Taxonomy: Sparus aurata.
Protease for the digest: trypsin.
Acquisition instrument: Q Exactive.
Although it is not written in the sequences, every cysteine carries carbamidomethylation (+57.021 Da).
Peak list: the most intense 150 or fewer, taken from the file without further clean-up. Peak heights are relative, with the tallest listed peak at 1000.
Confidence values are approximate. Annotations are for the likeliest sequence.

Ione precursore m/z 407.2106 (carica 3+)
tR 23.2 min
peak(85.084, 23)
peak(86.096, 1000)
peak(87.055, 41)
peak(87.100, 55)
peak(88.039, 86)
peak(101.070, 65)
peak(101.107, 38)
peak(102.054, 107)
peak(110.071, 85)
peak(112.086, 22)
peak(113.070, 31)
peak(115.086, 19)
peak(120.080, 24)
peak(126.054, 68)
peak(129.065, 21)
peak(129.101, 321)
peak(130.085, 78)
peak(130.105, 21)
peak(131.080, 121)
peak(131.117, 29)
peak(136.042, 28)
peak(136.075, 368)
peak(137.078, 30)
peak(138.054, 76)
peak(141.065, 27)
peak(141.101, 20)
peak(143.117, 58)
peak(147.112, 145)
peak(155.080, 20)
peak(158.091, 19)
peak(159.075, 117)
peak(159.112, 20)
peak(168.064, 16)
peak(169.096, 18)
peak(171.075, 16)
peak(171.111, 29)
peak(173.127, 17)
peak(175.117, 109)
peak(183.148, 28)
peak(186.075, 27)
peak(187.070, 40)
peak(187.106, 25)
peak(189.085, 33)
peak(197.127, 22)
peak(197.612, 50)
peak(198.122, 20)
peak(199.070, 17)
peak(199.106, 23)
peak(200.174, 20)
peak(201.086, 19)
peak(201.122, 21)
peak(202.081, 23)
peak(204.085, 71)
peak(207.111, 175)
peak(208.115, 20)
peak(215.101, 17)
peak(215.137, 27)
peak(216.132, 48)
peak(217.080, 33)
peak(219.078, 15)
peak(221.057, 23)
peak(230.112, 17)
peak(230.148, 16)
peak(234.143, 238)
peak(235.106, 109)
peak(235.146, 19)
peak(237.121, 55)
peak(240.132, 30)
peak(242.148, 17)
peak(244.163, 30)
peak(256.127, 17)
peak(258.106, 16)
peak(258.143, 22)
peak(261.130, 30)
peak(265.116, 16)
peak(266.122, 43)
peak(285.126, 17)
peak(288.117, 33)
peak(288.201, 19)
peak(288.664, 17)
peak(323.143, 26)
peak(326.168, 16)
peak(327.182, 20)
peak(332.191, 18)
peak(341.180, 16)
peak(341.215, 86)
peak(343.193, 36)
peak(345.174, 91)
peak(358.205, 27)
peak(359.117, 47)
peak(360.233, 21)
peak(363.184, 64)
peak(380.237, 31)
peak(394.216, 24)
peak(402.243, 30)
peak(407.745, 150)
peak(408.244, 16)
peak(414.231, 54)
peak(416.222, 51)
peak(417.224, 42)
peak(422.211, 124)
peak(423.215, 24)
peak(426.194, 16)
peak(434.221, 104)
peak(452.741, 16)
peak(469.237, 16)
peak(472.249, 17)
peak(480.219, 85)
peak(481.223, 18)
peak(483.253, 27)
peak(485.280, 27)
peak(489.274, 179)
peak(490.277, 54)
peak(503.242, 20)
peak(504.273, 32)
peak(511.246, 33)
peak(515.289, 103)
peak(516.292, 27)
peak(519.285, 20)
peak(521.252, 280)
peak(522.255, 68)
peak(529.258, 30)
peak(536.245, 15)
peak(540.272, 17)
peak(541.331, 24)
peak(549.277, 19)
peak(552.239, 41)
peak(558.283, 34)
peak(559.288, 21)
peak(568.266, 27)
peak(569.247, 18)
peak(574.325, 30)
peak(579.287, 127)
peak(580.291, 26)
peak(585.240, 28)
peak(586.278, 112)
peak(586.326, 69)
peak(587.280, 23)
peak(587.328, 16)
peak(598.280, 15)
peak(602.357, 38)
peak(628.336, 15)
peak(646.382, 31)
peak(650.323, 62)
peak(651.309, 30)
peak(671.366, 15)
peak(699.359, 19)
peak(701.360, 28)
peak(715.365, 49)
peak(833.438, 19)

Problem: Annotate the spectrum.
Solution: 86.096 is imm L/I | 87.100 is imm L/I isotope | 88.039 is imm D | 101.107 is a1 | 102.054 is imm E | 129.101 is y1-H2O | 130.085 is y1-NH3 | 130.105 is y1-H2O isotope | 147.112 is y1 | 199.106 is b4-NH3 2+ | 200.174 is a2 | 216.132 is y2-H2O | 234.143 is y2 | 235.146 is y2 isotope | 240.132 is int. GLS-H2O | 256.127 is b5-H2O 2+ | 258.143 is int. GLS | 261.130 is y5 2+ | 285.126 is b6-NH3 2+ | 288.117 is int. SAE | 326.168 is b3-NH3 | 341.180 is b7-H2O 2+ | 343.193 is b3 | 345.174 is y3-H2O | 359.117 is int. DADG | 363.184 is y3 | 414.231 is b4 | 434.221 is y4 | 503.242 is y5-H2O | 511.246 is b5-H2O | 521.252 is y5 | 522.255 is y5 isotope | 529.258 is b5 | 558.283 is a6 | 559.288 is a6 isotope | 568.266 is b6-H2O | 569.247 is b6-NH3 | 586.278 is b6 | 587.280 is b6 isotope | 671.366 is a7 | 699.359 is b7

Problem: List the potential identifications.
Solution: KVDADGLSAESK
Confidence in the match: 0.99

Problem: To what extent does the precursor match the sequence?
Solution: The theoretical value, m/z 407.2103, yields a relative error of +0.6 ppm.

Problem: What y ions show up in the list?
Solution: y1, y2, y3, y4 and y5.

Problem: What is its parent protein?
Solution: Thimet oligopeptidase (THOP1, A0A671VJU2), residues 159 to 170.